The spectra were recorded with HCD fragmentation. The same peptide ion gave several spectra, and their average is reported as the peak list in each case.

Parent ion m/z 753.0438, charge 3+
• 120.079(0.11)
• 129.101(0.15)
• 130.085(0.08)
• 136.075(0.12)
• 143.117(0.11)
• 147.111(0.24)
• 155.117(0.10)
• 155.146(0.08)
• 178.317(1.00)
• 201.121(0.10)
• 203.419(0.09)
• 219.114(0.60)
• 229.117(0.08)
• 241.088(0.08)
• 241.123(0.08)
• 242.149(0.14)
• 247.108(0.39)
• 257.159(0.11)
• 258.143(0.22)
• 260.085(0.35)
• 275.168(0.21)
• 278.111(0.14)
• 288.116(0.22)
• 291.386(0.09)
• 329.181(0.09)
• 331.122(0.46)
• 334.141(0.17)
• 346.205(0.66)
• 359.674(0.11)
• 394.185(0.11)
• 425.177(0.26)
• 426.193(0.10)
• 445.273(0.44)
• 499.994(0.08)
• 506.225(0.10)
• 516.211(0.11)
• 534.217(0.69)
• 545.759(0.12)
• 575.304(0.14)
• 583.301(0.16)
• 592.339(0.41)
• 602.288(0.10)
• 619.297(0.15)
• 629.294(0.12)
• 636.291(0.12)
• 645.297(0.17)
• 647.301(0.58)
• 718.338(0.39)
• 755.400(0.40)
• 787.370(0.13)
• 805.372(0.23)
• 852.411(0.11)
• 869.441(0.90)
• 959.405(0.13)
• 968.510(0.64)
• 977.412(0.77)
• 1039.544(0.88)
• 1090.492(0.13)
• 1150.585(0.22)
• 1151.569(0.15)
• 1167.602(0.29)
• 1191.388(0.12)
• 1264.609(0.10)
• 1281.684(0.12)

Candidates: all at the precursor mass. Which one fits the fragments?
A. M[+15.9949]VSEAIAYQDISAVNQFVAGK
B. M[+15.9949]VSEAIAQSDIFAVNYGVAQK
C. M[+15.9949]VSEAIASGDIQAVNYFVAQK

It's C: M[+15.9949]VSEAIASGDIQAVNYFVAQK. b and y ions matched to peaks: 7 for A, 9 for B and 18 for C.

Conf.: 99%
Identified fragments: 120.079: immonium F, 129.101: y1-H2O, 130.085: y1-NH3, 136.075: immonium Y, 147.111: y1, 201.121: int DI-CO, 219.114: a2, 229.117: int DI, 242.149: int IQ, 247.108: b2, 257.159: y2-H2O, 258.143: y2-NH3, 260.085: int SGD, 275.168: y2, 278.111: int NY, 288.116: int SEA, 329.181: y3-NH3, 331.122: int ASGD, 334.141: b3, 346.205: y3, 425.177: int NYF, 445.273: y4, 506.225: a5, 516.211: b5-H2O, 534.217: b5, 583.301: b6-CH4SO, 592.339: y5, 619.297: a6, 629.294: b6-H2O, 647.301: b6, 718.338: b7, 755.400: y6, 805.372: b8, 852.411: y7-NH3, 869.441: y7, 959.405: b10-H2O, 968.510: y8, 977.412: b10, 1039.544: y9, 1090.492: b11, 1150.585: y10-NH3, 1151.569: y10-NH3 iso1, 1167.602: y10